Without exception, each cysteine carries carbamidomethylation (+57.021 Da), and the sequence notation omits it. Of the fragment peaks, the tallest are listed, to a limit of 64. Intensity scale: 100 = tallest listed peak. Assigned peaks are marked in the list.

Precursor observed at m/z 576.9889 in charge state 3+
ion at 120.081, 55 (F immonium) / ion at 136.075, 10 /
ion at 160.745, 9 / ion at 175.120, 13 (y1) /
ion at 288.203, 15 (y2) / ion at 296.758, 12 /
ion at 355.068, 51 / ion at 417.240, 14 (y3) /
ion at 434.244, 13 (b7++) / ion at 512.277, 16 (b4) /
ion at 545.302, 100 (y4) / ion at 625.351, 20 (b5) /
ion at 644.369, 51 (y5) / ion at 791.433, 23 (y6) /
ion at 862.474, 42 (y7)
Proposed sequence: [+26.0157]-VKEEIIEAFVQELR [very likely]
Modified residues: an acetaldehyde adduct on the N-terminus
Calculated mass: 1727.9458 Da
Mass error: -0.5 ppm
Share of listed intensity explained: 82%
Cleavages seen: 9 of 13
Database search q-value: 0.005
Observed mass: 1727.945 Da

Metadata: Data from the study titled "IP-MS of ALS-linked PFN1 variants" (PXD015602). The sample is from Homo sapiens. Digest: trypsin. Instrument and fragmentation method: Q Exactive, HCD.